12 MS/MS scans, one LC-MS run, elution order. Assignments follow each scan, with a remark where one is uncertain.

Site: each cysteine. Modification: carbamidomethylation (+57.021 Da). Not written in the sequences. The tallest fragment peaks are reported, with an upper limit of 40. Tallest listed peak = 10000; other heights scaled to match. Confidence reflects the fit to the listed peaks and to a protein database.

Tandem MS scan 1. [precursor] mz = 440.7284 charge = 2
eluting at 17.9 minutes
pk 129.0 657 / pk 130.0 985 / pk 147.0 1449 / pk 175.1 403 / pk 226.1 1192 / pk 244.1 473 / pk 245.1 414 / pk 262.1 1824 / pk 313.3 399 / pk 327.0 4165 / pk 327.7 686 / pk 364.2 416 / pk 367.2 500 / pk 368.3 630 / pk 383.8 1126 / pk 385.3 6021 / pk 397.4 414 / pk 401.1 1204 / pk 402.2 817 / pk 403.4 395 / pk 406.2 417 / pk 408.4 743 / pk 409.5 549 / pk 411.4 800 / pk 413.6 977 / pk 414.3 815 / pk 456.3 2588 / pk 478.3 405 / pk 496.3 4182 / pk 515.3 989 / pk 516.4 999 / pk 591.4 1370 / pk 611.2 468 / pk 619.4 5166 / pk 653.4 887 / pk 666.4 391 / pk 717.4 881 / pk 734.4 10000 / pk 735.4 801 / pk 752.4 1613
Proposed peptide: RLDAYDK, probability 85% or anything else, probability 15%
Monoisotopic mass: 879.4450 Da | Error: -3.2 ppm | Share of listed intensity explained: 64% | Stretches of unproven order: R1-L2
Labelled peaks:
734.4  b6
385.3  b3
619.4  b5
496.3  y4
456.3  b4
262.1  y2
147.0  y1
591.4  a5
130.0  y1-17
717.4  b6-17
735.4  b6 13C
368.3  b3-17
367.2  b3-18
244.1  y2-18
611.2  y5
478.3  y4-18

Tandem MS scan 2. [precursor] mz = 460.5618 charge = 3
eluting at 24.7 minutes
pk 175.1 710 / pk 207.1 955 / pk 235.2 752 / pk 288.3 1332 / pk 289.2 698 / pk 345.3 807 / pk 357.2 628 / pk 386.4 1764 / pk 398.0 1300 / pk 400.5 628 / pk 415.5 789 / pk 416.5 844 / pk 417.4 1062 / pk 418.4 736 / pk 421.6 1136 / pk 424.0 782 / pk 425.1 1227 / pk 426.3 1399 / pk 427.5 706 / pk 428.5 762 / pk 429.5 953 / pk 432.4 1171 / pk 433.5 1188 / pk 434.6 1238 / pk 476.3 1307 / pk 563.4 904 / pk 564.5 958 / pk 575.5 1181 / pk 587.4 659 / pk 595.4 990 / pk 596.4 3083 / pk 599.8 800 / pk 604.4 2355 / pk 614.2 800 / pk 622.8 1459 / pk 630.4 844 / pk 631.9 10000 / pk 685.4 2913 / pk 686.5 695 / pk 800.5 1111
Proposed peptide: unidentified

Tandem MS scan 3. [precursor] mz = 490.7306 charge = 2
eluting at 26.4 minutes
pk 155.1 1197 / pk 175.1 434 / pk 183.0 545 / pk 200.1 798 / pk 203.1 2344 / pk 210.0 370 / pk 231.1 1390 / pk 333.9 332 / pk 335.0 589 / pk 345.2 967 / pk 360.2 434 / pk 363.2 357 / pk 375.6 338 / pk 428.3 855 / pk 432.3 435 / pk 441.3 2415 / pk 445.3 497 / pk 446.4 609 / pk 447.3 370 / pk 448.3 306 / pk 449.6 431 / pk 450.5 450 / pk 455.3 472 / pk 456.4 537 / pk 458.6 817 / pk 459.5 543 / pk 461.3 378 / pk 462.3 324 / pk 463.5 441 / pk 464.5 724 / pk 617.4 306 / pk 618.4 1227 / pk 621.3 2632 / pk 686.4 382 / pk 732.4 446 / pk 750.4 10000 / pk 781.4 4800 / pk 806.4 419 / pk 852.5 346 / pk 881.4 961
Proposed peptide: VMEEM[Oxidation]GLR, probability 85% or anything else, probability 15%
Monoisotopic mass: 979.4467 Da | Error: -0.0 ppm | Share of listed intensity explained: 53% | Stretches of unproven order: E4-M5, G6-L7
Labelled peaks:
750.4  y6
621.3  y5
441.3  y7(2+)
203.1  a2
231.1  b2
345.2  y3
881.4  y7
732.4  y6-18
175.1  y1
360.2  b3
806.4  b7

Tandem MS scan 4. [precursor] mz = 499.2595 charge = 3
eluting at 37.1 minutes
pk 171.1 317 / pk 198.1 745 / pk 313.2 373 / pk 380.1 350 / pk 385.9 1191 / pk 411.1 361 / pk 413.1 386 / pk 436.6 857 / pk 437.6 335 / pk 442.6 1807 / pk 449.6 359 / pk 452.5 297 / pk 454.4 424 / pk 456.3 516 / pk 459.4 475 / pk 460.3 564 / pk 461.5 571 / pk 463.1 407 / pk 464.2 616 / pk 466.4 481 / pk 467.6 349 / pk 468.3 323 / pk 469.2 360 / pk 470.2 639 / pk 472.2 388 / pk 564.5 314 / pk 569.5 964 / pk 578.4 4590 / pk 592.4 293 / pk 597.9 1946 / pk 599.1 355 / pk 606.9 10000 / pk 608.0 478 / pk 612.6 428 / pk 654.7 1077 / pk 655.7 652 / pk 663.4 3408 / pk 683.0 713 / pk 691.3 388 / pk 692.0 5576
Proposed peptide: IGIGPSSSHTVGPMR, probability 90%
Monoisotopic mass: 1494.7613 Da | Error: -3.1 ppm | Share of listed intensity explained: 72% | Stretches of unproven order: P5-T10, V11-R15
Labelled peaks:
606.9  y12(2+)
692.0  y14(2+)
578.4  y11(2+)
663.4  y13(2+)
597.9  y12-18(2+)
442.6  y8(2+) or y13(3+)
385.9  y11(3+)
654.7  y13-18(2+) or y13-17(2+)
569.5  y11-18(2+)
436.6  y13-18(3+)
469.2  b10(2+)
171.1  b2

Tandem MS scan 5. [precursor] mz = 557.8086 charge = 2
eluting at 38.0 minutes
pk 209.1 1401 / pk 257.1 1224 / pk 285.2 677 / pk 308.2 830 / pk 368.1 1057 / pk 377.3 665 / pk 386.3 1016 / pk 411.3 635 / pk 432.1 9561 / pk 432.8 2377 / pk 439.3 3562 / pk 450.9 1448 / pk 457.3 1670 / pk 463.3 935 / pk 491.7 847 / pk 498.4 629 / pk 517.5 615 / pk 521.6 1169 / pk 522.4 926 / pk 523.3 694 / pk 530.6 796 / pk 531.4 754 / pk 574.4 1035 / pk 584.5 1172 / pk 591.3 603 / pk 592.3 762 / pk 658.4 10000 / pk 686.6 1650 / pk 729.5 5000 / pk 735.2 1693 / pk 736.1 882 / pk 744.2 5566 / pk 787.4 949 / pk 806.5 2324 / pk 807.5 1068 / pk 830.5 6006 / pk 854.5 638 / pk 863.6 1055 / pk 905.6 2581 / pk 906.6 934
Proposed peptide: GGGLTAPALTEK, probability 90%
Monoisotopic mass: 1113.6030 Da | Error: -0.3 ppm | Share of listed intensity explained: 40% | Stretches of unproven order: G1-L4, P7-L9, T10-K12
Labelled peaks:
658.4  y6
830.5  y8
729.5  y7
439.3  b6-18
457.3  b6
257.1  a4
386.3  b5
463.3  y9-18(2+)
285.2  b4
377.3  y3

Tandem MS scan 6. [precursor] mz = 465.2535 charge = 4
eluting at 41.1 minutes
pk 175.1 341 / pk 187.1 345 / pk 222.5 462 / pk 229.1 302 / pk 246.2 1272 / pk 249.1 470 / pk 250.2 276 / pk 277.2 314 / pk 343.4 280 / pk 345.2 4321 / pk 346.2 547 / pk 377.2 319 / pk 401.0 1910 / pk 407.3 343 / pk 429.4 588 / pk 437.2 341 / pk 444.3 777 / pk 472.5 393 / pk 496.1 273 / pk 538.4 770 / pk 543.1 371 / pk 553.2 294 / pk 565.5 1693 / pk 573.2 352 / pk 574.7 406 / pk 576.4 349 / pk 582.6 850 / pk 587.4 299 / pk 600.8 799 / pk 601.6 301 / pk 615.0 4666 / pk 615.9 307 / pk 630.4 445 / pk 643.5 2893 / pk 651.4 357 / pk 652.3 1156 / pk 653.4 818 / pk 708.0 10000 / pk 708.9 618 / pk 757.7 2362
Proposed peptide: no confident match

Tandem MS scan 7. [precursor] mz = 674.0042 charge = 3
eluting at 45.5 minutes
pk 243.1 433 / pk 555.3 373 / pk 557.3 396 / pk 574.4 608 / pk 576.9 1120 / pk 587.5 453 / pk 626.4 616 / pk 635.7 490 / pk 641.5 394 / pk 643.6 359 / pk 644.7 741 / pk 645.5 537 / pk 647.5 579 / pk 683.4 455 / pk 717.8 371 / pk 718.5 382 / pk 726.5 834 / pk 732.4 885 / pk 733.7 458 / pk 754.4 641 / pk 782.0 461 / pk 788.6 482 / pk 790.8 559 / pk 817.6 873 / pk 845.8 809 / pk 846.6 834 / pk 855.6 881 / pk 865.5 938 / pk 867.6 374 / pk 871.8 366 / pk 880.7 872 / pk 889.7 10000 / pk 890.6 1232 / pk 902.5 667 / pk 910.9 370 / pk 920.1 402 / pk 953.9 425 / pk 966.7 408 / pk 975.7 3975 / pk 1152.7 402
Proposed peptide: LESGGGMVHSYGLASSQLAR, probability 98%
Monoisotopic mass: 2018.9844 Da | Error: +3.2 ppm | Share of listed intensity explained: 48% | Stretches of unproven order: S3-G4, G5-H9, S10-Y11, G12-L13, A14-S15, S16-R20
Labelled peaks:
889.7  y18(2+)
576.9  y11(2+)
732.4  y7
817.6  y16(2+)
880.7  y18-18(2+)
845.8  y8 or y17(2+)
902.5  y9
574.4  y5
243.1  b2
953.9  y19(2+)
1152.7  y11
557.3  y5-17

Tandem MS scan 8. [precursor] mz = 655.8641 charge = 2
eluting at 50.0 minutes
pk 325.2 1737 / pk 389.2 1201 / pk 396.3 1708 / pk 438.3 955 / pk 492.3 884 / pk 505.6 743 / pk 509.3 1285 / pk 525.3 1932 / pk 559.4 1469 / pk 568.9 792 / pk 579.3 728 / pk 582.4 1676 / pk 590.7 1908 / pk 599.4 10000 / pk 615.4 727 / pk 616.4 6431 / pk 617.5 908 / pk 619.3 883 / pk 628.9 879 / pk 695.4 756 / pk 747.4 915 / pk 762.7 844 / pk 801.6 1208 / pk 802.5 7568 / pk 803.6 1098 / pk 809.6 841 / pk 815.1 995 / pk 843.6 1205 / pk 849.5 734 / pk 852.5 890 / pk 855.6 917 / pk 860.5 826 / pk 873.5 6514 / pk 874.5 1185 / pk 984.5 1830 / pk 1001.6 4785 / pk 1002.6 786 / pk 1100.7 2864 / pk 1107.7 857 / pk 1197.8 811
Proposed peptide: not identified

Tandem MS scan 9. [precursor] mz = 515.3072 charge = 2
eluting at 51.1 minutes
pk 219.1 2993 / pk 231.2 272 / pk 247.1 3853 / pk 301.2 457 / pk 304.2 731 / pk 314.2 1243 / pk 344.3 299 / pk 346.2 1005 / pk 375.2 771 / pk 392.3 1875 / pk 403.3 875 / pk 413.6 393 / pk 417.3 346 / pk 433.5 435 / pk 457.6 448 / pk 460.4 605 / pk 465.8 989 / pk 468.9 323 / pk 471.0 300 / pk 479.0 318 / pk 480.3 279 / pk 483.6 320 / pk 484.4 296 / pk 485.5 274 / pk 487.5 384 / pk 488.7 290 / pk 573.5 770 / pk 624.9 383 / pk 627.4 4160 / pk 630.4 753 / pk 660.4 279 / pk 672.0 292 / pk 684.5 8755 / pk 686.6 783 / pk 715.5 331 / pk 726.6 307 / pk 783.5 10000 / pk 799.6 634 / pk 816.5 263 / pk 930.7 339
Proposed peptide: VFVGPLIER, probability 95%
Monoisotopic mass: 1028.6019 Da | Error: -2.0 ppm | Share of listed intensity explained: 77% | Stretches of unproven order: P5-L6, E8-R9
Labelled peaks:
783.5  y7
684.5  y6
627.4  y5
247.1  b2
219.1  a2
392.3  y7(2+)
314.2  y5(2+)
346.2  b3
465.8  y8(2+)
403.3  b4
304.2  y2
417.3  y3
930.7  y8
726.6  b7

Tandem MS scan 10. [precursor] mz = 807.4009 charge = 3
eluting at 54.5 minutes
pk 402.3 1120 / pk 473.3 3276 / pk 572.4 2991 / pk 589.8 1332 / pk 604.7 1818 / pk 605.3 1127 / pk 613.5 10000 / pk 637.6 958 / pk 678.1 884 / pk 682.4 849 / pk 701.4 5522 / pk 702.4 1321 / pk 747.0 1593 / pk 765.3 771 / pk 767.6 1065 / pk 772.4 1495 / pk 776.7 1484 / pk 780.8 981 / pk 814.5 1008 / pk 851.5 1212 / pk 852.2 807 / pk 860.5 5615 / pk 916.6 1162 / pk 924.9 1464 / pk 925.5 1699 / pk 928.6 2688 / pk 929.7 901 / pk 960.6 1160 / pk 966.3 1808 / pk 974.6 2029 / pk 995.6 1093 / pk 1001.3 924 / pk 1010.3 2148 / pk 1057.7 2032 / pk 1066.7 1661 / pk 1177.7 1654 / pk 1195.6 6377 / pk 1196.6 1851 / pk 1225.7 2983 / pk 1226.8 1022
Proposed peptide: none found

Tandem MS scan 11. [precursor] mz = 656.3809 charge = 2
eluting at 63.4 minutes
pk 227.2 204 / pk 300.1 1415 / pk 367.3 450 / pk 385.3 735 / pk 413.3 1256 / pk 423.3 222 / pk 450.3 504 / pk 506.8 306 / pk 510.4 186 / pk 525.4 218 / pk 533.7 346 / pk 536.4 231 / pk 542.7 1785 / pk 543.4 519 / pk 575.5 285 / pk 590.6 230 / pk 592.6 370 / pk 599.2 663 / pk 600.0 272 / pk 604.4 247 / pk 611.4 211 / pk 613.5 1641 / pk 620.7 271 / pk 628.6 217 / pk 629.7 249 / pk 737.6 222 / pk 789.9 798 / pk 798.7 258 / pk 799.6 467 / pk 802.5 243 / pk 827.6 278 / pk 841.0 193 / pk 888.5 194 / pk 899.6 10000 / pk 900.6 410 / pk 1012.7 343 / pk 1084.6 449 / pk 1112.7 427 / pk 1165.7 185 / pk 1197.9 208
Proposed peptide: ADLIPNLVETVK, probability 85% or anything else, probability 15%
Monoisotopic mass: 1310.7446 Da | Error: +2.0 ppm | Share of listed intensity explained: 57% | Stretches of unproven order: A1-L3, N6-L7, V8-V11
Labelled peaks:
899.6  y8
300.1  b3
413.3  b4
385.3  a4
450.3  y8(2+)
900.6  y8 13C
1012.7  y9
506.8  y9(2+)
575.5  y5
802.5  y7
510.4  b5
1165.7  b11

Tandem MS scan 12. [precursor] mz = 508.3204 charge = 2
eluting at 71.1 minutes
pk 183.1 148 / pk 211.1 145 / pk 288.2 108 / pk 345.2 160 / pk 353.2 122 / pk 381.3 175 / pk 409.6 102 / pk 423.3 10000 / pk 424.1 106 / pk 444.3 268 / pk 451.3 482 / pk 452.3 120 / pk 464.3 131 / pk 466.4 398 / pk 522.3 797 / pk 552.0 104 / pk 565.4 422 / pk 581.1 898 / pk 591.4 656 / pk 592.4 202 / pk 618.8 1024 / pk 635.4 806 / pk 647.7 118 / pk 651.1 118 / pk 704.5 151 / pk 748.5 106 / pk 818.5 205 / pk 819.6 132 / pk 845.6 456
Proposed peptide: GLPILAYLR, probability 90%
Monoisotopic mass: 1014.6226 Da | Error: +3.6 ppm | Share of listed intensity explained: 74% | Stretches of unproven order: G1-L2, P3-I4, L8-R9
Labelled peaks:
423.3  y7(2+)
635.4  y5
522.3  y4
451.3  y3
845.6  y7
565.4  b6
466.4  a5
381.3  b4
452.3  y3 13C
288.2  y2

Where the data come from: The enzyme used for digestion was trypsin. Fragment tolerance: 0.5 m/z.